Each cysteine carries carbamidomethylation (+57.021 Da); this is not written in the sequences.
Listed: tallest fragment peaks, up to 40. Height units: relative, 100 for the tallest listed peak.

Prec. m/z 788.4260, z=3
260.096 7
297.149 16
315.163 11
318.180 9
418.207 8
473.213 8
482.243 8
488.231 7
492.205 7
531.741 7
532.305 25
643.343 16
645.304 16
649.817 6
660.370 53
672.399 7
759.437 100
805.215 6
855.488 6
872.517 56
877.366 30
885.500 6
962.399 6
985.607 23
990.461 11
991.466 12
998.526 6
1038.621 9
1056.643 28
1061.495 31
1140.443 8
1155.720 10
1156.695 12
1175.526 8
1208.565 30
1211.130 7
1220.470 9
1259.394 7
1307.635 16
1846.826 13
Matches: {"VSQMSSEQLAFVALLVQGNTLK": 0.99}
Modified residues: none | Molecular formula: C104H175N27O33S | Precursor error: -0.2 ppm | Share of listed intensity explained: 69% | Backbone bonds with an ion: 10 of 21 | Order not shown by the fragments: V1-Q8, G18-K22
Peaks accounted for:
318.18 int AFV
532.31 y5
643.34 y6-NH3
660.37 y6
759.44 y7
855.49 y8-NH3
872.52 y8
877.37 b8
985.61 y9
990.46 b9
991.47 b9 M+1
1056.64 y10
1061.50 b10
1155.72 y11
1208.57 b11
1307.64 b12

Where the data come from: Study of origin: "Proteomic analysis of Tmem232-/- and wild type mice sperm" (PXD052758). organism=Mus musculus. The sample: material: sperm from caudal epididymis; time: 8 weeks old; multiplexed genotypes: Tmem232 knockout and wild type. The protease here was trypsin. MS instrument: timsTOF Pro. Note that fragments of known charge are reported as if singly charged.